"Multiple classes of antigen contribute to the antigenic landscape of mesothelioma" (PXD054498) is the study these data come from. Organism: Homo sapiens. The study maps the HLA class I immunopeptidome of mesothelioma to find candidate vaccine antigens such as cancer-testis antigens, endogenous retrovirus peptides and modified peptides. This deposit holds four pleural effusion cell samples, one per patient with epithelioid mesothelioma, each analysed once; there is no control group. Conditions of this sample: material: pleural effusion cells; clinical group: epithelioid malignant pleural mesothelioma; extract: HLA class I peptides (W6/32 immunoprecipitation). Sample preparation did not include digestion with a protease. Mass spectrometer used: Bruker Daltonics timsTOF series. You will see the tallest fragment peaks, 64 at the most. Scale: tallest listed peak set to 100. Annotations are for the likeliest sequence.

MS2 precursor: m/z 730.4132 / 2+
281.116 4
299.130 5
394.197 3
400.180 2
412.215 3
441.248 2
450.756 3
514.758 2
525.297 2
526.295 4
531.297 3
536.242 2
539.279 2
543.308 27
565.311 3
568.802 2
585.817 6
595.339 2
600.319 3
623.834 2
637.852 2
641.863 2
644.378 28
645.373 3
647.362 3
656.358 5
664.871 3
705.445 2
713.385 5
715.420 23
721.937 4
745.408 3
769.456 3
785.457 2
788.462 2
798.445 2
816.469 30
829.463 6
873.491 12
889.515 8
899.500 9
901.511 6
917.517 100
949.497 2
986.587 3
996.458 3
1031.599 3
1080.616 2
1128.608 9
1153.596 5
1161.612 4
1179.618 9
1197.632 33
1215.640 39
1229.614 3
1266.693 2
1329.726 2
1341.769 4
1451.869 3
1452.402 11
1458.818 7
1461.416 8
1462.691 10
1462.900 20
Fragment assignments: y5 543.308, y7 +TT 745.408, b4 531.297, b5 +L 644.378, b6 +A 715.420, b7 +T 816.469, b8 +T 917.517, b10 +PN 1128.608, b11 +S 1215.640, b12²⁺ +L 664.871, y5-H2O 525.297, y5-NH3 526.295, b7-H2O 798.445, b8-H2O 899.500, b8-NH3²⁺ 450.756, b11-H2O 1197.632, b12-NH3²⁺ 656.358, a7 788.462, a8 889.515, int PNS 299.130, int TPNS 400.180, int PNSL 412.215, b5 iso1 645.373
Match: NLRFLATTPNSLL (near certain, 99%)
Modifications: none
Molecular formula: C66H110N18O19
Theoretical neutral mass: 1458.8195 Da
Backbone bonds with an ion: 8 of 12
From protein: Fibronectin (FN1, P02751)
Organism: Homo sapiens